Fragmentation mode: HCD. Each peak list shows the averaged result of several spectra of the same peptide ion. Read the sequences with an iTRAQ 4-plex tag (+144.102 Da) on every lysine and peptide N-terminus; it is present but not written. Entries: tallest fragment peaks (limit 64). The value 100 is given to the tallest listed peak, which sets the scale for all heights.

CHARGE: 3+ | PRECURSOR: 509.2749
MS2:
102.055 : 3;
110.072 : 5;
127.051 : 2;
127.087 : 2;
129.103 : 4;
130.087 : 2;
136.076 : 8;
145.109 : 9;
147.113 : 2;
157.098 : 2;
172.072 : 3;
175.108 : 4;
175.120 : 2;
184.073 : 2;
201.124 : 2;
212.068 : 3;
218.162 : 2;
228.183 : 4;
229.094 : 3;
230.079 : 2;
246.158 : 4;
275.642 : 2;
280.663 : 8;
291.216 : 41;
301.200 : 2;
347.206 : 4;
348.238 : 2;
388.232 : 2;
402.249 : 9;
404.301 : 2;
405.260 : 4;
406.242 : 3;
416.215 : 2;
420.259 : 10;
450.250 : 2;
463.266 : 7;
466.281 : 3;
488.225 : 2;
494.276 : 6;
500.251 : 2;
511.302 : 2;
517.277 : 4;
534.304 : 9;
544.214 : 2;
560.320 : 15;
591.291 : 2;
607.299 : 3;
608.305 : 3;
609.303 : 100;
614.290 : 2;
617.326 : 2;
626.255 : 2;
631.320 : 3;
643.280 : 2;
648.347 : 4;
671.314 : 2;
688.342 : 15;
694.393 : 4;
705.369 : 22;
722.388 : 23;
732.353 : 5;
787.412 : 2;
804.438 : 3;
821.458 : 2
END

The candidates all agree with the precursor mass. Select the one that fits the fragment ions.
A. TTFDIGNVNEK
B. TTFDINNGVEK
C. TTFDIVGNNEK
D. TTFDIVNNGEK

Pick C, TTFDIVGNNEK.

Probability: 99%
Assignments: 102.055 is imm. E, 129.103 is VG-CO internal, 145.109 is whole tag, 157.098 is VG internal, 172.072 is GN internal, 218.162 is a_1, 229.094 is NN internal, 246.158 is b_1, 291.216 is y_1, 347.206 is b_2, 402.249 is y_2-H2O, 420.259 is y_2, 466.281 is a_3, 494.276 is b_3, 517.277 is y_3-NH3, 534.304 is y_3, 591.291 is b_4-H2O, 609.303 is b_4, 631.320 is y_4-NH3, 648.347 is y_4, 688.342 is y_5-NH3, 694.393 is a_5, 705.369 is y_5, 722.388 is b_5, 787.412 is y_6-NH3, 804.438 is y_6, 821.458 is b_6